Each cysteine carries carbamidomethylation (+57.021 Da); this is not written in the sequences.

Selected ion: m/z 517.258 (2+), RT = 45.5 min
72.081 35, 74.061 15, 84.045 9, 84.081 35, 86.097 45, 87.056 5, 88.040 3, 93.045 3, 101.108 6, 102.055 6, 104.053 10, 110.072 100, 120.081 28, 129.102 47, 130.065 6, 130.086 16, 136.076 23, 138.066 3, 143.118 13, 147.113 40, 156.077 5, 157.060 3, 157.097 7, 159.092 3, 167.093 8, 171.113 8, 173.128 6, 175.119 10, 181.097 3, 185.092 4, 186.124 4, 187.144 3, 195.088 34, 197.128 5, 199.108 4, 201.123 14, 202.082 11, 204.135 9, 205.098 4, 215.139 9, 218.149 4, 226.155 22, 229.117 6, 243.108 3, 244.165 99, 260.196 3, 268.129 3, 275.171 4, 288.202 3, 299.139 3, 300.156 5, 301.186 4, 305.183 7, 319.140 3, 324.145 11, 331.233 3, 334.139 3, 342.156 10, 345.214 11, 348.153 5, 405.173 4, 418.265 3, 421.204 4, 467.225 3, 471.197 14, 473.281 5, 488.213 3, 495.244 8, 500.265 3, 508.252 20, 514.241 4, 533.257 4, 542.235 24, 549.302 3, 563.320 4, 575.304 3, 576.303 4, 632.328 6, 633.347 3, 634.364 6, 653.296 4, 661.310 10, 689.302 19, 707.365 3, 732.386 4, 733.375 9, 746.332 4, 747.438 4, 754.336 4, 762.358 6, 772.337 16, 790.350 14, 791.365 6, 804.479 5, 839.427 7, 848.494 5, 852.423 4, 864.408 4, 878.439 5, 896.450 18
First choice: HGFEAFTPK
P(correct): 0.99
Modifications: none
Molecular formula: C49H68N12O13
Theoretical neutral mass: 1032.5029 Da
Intensity explained: 62%
Source protein: Uncharacterized protein (PBR_1789, D8DW78)
Protein's organism: Segatella baroniae
Observed mass: 1032.501 Da
Residues whose order the peaks leave open: none
Peak labels: {"immonium T": 74.061, "immonium E-H2O": 84.045, "immonium K-NH3": 84.081, "immonium K": 101.108, "immonium E": 102.055, "immonium H": 110.072, "immonium F": 120.081, "y1-H2O": 129.102, "y1-NH3": 130.086, "y1": 147.113, "a2": 167.093, "internal TP-H2O": 181.097, "b2": 195.088, "internal TP": 199.108, "internal GF": 205.098, "y2-H2O": 226.155, "y2": 244.165, "b3-H2O": 324.145, "internal GFE": 334.139, "b3": 342.156, "y3": 345.214, "internal FEA": 348.153, "internal GFEA": 405.173, "b4": 471.197, "p-H2O 2+": 508.252, "a5": 514.241, "b5": 542.235, "y5": 563.320, "a6": 661.310, "b6": 689.302, "a7": 762.358, "b7-H2O": 772.337, "b7": 790.350, "y7": 839.427, "y8-H2O": 878.439, "y8": 896.450}
Likely also present: GLMTVEEAGK, 2+, precursor 517.76. Ions: b2 171.113, y2 204.135, y3 275.171, y5 533.257, y6 632.328, y7 733.375, y8 864.408

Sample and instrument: The origin of the sample is Segatella baroniae B14. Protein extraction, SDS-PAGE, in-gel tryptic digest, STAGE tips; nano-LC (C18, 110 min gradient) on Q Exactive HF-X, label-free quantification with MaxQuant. Experimental condition: strain: B14; material: cells; medium: M2-B. Digestion protease: trypsin. The fragments were produced by HCD.